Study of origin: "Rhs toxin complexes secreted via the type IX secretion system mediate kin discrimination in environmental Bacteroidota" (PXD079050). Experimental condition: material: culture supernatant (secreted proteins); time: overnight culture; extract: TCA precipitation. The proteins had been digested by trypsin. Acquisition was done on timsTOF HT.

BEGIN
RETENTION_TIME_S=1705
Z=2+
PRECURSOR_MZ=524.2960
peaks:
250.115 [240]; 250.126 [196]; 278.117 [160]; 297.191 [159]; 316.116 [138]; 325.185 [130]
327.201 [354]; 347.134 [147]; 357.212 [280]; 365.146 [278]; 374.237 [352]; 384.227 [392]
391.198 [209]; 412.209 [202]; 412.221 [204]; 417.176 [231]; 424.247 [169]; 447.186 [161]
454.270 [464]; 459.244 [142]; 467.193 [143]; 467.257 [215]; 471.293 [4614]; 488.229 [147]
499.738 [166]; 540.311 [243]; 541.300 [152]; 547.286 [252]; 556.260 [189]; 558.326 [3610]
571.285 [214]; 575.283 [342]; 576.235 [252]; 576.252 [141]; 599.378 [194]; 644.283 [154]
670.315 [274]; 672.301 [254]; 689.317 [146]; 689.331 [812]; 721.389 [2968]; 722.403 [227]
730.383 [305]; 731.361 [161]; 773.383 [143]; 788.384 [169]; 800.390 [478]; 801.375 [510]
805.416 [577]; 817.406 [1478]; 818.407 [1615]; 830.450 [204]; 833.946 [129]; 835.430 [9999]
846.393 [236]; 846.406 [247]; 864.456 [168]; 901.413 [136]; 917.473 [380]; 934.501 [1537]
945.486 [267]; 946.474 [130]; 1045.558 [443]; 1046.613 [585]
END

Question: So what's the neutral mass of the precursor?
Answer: 1046.577 Da. Working: subtract the proton mass 1.00728 from the m/z, then multiply by 2.

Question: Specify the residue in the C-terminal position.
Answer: Lysine (K)

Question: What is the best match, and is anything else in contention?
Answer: LVNYSPNIK
Chance of being right: 0.99

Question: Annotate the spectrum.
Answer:
  325.185 internal PNI
  327.201 b3
  347.134 internal NYS-H2O
  357.212 y3-NH3
  365.146 internal NYS
  374.237 y3
  412.221 internal SPNI
  454.270 y4-NH3
  459.244 y8-NH3(2+)
  471.293 y4
  540.311 y5-H2O
  541.300 y5-NH3
  558.326 y5
  721.389 y6
  818.407 y7-NH3
  835.430 y7
  917.473 y8-NH3
  934.501 y8

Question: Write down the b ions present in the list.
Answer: b3.

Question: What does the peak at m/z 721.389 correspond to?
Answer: The ion y6 accounts for m/z 721.389: the last 6 residues (YSPNIK), charge 1+.

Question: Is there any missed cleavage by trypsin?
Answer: No missed cleavages.